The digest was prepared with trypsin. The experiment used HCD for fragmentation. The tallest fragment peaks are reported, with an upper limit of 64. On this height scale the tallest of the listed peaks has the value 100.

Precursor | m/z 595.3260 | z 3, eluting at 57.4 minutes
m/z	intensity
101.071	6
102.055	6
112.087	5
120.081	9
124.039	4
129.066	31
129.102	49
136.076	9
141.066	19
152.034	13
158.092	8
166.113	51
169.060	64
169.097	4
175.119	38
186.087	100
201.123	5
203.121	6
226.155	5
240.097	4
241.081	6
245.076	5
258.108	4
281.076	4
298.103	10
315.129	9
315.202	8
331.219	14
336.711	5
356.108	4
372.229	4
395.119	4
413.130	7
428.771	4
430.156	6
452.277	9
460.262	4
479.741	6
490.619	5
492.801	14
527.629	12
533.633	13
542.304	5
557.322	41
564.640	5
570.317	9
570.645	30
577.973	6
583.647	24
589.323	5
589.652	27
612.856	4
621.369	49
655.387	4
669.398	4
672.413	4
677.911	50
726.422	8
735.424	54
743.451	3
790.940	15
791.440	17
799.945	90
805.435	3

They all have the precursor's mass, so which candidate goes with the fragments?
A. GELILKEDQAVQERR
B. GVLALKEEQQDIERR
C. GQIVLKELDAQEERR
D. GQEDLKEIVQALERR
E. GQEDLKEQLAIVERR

GQEDLKEQLAIVERR, listed as E. Matches (b and y ions) = 5 for A, 5 for B, 7 for C, 14 for D and 19 for E.

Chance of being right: 99%
Peak identities: 186.087 [b_2+], 799.945 [y_13++], 169.060 [b_2-NH3+], 735.424 [y_12++], 166.113 [y_2++], 677.911 [y_11++], 621.369 [y_10++], 557.322 [y_9++], 175.119 [y_1+], 589.652 [parent-NH3+++], 791.440 [y_13-H2O++ iso1], 790.940 [y_13-H2O++], 331.219 [y_2+], 492.801 [y_8++], 533.633 [y_13+++], 298.103 [b_3-NH3+], 315.129 [b_3+], 158.092 [a_2+], 726.422 [y_6-NH3+], 413.130 [b_4-NH3+], 102.055 [immonium E], 101.071 [immonium Q], 430.156 [b_4+], 245.076 [int(ED)], 542.304 [y_4-NH3+], 589.323 [parent-H2O+++], 112.087 [immonium R-NH3], 490.619 [y_12+++], 336.711 [y_5++], 612.856 [y_10-NH3++], 655.387 [y_5-NH3+], 240.097 [int(QE-H2O)], 258.108 [int(QE)], 672.413 [y_5+], 669.398 [y_11-NH3++], 460.262 [y_3+], 372.229 [y_6++], 428.771 [y_7++], 743.451 [y_6+], 805.435 [b_14++]